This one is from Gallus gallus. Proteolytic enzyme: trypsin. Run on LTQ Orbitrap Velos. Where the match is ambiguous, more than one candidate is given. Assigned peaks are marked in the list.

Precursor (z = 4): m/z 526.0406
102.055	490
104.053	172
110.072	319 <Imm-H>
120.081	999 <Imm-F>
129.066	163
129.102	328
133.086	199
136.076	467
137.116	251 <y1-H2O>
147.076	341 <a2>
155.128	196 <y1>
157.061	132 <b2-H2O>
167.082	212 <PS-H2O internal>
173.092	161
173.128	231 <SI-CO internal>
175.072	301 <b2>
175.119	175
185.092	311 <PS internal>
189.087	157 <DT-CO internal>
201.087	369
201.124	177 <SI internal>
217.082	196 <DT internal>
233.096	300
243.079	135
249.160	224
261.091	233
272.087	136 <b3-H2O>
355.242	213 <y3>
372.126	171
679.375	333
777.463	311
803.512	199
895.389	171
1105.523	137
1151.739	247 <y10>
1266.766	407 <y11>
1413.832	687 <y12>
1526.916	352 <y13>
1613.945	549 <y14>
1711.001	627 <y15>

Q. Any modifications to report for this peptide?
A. Yes: a heavy SILAC label on R12 and a heavy SILAC label on K19.

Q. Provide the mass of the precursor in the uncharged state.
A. 2100.133 Da [(m/z − 1.00728) × 4].

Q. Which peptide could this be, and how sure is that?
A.
  SSDTPSIFDIAR[+10.0083]PLHVSLK[+8.0142] | very high

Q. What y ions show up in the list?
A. y1, y3, y10, y11, y12, y13, y14 and y15.

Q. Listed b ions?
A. b2.